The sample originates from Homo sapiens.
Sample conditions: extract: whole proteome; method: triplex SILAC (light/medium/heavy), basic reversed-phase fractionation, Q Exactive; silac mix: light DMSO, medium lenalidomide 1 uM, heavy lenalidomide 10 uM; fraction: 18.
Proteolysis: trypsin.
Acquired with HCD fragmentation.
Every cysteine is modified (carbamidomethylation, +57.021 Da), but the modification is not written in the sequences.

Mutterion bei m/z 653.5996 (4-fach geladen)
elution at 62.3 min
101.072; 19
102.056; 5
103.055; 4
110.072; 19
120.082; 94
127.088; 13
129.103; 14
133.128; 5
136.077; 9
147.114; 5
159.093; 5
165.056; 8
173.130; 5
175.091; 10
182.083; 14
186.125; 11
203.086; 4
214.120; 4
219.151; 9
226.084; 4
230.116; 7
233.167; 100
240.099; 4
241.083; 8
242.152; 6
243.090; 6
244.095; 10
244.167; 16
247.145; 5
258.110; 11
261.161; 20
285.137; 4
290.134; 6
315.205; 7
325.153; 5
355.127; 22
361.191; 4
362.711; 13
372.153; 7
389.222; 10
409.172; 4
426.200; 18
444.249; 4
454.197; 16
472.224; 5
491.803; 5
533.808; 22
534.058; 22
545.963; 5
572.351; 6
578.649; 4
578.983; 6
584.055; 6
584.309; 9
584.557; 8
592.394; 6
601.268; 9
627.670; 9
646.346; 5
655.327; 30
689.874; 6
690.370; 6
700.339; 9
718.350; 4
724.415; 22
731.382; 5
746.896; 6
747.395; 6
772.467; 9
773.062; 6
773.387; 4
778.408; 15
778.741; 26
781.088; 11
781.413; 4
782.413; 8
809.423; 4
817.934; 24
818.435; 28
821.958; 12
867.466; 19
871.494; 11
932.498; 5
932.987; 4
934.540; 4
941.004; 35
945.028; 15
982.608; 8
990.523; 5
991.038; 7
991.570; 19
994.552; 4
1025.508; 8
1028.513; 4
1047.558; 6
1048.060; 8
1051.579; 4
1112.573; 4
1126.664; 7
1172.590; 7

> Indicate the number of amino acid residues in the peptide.
The peptide is 24 residues long.

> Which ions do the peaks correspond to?
147.114 y1, 244.167 y2, 315.205 y3, 444.249 y4, 772.467 y7, 982.608 y9, 491.803 y9^2, 1126.664 y11, 689.874 y13^2, 746.896 y14^2, 782.413 y15^2, 817.934 y16^2, 867.466 y17^2, 578.649 y17^3, 941.004 y18^2, 627.670 y18^3, 1047.558 y20^2, 261.161 b2, 389.222 b3, 731.382 b6, 129.103 y1-H2O, 809.423 y16-NH3^2, 932.498 y18-NH3^2, 233.167 a2, 242.152 internal-VAA, 361.191 internal-NVF, 372.153 internal-QEN, 101.072 imm Q, 102.056 imm E, 110.072 imm H, 120.082 imm F, 578.983 y17^3 13C, 690.370 y13^2 13C, 747.395 y14^2 13C, 818.435 y16^2 13C, 1048.060 y20^2 13C

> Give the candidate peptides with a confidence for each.
FIQENVFVAANHN[+0.9840]GSPLSIKEAPK [95%]

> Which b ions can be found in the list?
b2, b3 and b6.